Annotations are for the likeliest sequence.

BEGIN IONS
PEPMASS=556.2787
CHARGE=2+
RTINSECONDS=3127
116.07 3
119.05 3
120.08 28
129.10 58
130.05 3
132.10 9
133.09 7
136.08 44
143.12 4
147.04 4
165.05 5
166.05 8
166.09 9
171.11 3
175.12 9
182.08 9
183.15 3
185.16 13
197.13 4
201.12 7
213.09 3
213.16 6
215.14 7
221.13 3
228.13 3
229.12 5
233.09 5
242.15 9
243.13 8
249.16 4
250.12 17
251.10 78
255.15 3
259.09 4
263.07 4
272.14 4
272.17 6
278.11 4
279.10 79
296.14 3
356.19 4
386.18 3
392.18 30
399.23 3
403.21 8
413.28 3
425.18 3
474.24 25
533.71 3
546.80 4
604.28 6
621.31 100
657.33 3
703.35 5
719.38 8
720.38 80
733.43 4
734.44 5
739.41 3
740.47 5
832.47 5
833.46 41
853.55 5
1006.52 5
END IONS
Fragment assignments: 621.31 [y5]; 720.38 [y6]; 279.10 [b2]; 251.10 [a2]; 136.08 [imm. Y]; 833.46 [y7]; 392.18 [b3]; 120.08 [imm. F]; 474.24 [y4]; 185.16 [internal-LV-CO]; 175.12 [y1]; 403.21 [y3]; 213.16 [internal-LV]; 604.28 [y5-NH3]; 703.35 [y6-NH3]; 272.14 [y2-NH3]; 386.18 [y3-NH3]
Ranking:
#1 DYLVFANNR 0.99
PTMs: none; Monoisotopic mass: 1110.5458 Da; Matched intensity: 66%; Bonds covered: 6 of 8; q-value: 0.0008; Residues whose order the peaks leave open: D1-Y2

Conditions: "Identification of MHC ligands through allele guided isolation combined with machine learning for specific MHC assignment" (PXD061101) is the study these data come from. Sampled organism(s): Homo sapiens. Sample details: strain: LP-1; material: cell line MHC class I immunopeptides; extract: 35% acetonitrile C18 elution. Sample preparation did not include digestion with a protease. How were the spectra acquired? On Q Exactive, using HCD.